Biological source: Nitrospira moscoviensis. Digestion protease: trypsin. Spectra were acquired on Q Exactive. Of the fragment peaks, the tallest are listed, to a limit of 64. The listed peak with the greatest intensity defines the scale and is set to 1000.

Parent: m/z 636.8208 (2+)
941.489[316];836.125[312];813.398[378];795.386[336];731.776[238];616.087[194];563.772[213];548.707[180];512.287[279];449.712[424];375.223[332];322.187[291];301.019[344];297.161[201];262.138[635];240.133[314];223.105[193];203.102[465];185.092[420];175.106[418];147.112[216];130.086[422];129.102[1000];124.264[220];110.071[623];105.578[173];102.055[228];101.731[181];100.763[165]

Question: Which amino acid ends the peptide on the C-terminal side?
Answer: Lysine (K).

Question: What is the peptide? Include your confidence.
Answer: TTEKETAHLDK - 99%

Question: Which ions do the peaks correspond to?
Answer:
- 147.112: y1
- 262.138: y2
- 375.223: y3
- 512.287: y4
- 813.398: y7
- 941.489: y8
- 203.102: b2
- 449.712: b8^2
- 563.772: b10^2
- 129.102: y1-H2O
- 130.086: y1-NH3
- 795.386: y7-H2O
- 185.092: b2-H2O
- 175.106: a2
- 322.187: int. AHL
- 102.055: imm E
- 110.071: imm H